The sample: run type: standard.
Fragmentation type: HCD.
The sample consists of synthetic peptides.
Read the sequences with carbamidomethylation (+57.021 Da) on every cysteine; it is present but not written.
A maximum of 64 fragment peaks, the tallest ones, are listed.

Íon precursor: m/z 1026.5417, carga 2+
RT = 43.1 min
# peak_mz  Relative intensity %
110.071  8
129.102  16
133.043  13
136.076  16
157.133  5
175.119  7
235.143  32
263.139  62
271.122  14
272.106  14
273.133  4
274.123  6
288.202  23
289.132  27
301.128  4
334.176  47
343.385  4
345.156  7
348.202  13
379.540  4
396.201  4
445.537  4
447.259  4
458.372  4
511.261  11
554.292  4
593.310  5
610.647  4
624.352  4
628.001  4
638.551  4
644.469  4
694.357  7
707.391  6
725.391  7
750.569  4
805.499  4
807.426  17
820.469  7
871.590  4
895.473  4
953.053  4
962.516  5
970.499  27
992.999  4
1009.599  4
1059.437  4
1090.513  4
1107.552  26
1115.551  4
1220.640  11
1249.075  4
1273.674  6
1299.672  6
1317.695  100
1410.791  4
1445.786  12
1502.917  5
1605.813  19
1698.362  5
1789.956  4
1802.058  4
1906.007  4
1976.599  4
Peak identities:
110.071: immonium H
133.043: immonium C(cam)
136.076: immonium Y
175.119: y1
235.143: a2
263.139: b2
273.133: int. HY-CO
274.123: int. IC
289.132: int. CK
301.128: int. HY
334.176: b3
345.156: int. AIC
348.202: int. PLH
447.259: b4
511.261: int. PLHY
554.292: y9 2+
593.310: y5
624.352: int. PLHYL
694.357: y6
807.426: y7
895.473: y15 2+
970.499: y8
1107.552: y9
1220.640: y10
1299.672: y11-H2O
1317.695: y11
1445.786: y12
1605.813: y13
1789.956: y15
Candidate: YVAICKPLHYLTIMSSR
Probability: 99%
Mods: only the fixed ones | Calculated mass: 2051.0696 Da | Precursor error: -0.4 ppm | Matched intensity: 71% | Bonds covered: 12 of 16 | Precursor neutral mass: 2051.069 Da | Order taken from the database: Y1-V2, I13-S16